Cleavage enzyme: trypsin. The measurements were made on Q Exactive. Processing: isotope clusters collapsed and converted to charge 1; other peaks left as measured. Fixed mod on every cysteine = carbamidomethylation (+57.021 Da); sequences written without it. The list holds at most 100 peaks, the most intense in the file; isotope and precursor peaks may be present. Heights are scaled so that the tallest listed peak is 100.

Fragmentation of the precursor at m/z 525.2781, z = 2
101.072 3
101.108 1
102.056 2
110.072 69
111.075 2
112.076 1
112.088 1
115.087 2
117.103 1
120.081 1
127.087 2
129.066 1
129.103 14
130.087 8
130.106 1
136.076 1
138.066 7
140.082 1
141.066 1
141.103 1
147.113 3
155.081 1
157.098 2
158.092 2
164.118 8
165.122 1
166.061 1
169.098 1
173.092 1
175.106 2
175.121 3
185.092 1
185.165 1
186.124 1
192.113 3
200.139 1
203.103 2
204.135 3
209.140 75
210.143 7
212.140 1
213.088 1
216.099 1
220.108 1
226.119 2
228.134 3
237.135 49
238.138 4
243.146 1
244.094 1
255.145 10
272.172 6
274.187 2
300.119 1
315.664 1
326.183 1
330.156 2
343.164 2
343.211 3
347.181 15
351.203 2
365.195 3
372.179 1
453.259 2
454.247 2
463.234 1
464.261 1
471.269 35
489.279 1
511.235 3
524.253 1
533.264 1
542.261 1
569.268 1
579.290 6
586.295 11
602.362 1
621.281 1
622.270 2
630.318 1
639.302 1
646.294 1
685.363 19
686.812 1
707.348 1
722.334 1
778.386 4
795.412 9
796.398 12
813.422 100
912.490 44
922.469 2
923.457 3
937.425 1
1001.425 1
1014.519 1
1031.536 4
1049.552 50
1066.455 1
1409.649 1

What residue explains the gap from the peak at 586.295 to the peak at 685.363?
The step is 99.068; valine (V) has residue mass 99.068 and matches it.

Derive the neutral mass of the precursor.
Evaluating 2 × (m/z − 1.00728) gives 1048.542 Da.

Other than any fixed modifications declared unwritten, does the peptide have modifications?
The answer is no.

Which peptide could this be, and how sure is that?
HVQVDQAPR
Probability correct: 0.99
Other possibilities: none found

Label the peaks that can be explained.
101.072 Q immonium | 110.072 H immonium | 111.075 H immonium iso1 | 112.088 R-NH3 immonium | 141.103 int(AP-CO) | 158.092 y1-NH3 | 169.098 int(AP) | 175.121 y1 | 200.139 int(VQ-CO) | 209.140 a2 | 210.143 a2 iso1 | 216.099 int(DQ-CO) | 228.134 int(VQ) | 237.135 b2 | 238.138 b2 iso1 | 244.094 int(DQ) | 255.145 y2-NH3 | 272.172 y2 | 326.183 y3-NH3 | 343.164 int(QVD) | 343.211 y3 | 347.181 b3-H2O | 365.195 b3 | 453.259 y4-H2O | 464.261 b4 | 471.269 y4 | 569.268 y5-NH3 | 579.290 b5 | 586.295 y5 | 685.363 y6 | 707.348 b6 | 778.386 b7 | 795.412 y7-H2O | 796.398 y7-NH3 | 813.422 y7 | 912.490 y8 | 1049.552 prec

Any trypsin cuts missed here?
There are none.